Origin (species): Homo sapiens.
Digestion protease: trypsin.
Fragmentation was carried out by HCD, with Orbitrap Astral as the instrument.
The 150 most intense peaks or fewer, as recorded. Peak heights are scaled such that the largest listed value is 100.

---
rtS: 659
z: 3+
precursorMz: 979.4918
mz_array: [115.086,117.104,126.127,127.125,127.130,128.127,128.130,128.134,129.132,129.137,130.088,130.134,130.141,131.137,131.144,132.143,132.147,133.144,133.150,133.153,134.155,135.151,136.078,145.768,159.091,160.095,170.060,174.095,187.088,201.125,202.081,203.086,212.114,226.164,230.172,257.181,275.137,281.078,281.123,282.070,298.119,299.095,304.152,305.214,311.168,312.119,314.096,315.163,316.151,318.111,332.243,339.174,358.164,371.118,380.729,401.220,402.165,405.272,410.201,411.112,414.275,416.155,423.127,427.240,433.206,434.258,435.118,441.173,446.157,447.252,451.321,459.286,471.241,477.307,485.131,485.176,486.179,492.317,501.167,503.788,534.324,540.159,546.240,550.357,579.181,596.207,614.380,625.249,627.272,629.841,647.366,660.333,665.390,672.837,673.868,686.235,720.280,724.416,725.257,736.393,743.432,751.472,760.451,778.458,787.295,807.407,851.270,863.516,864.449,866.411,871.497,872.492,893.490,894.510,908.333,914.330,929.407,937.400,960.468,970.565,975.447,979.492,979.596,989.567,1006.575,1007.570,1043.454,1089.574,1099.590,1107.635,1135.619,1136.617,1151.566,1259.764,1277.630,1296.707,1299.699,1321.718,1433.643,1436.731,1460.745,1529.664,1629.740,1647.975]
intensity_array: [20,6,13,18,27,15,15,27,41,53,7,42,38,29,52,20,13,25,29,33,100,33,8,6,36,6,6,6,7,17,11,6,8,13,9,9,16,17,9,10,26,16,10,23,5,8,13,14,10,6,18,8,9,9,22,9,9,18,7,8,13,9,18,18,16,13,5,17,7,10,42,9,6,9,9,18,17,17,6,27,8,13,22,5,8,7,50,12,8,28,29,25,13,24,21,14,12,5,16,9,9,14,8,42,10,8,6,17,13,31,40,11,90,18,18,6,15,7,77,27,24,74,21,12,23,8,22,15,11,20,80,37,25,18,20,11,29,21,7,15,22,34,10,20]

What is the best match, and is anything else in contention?
[TMTpro]-TATSLDLEWDNSEAEVQEYK[TMTpro] - 0.99

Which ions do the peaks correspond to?
126.13 reporter, 127.13 reporter, 127.13 reporter, 128.13 reporter, 128.13 reporter, 128.13 reporter, 129.13 reporter, 129.14 reporter, 130.13 reporter, 130.14 reporter, 131.14 reporter, 131.14 reporter, 132.14 reporter, 132.15 reporter, 133.14 reporter, 133.15 reporter, 133.15 reporter, 134.16 reporter, 135.15 reporter, 136.08 Imm-Y, 159.09 Imm-W, 160.10 Imm-W isotope, 226.16 y1++, 305.21 intact tag, 316.15 internal-SLD, 358.16 internal-DLE, 402.17 internal-NSEA, 416.16 internal-WDN, 427.24 y4-H2O++, 446.16 internal-DNSE, 451.32 y1, 459.29 b2-H2O, 477.31 b2, 550.36 a3, 614.38 y2, 647.37 b4-H2O, 665.39 b4, 743.43 y3, 760.45 b5-H2O, 778.46 b5, 871.50 y4, 893.49 b6, 970.57 y5, 979.49 precursor+++, 1006.58 b7, 1099.59 y6, 1135.62 b8, 1136.62 b8 isotope, 1299.70 y8, 1321.72 b9, 1436.73 b10

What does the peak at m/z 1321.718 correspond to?
mz=1321.718; ion=b9; description=the first 9 residues (TATSLDLEW), charge 1+

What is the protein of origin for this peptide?
Tenascin-R (TNR, Q92752), residues 606 to 625.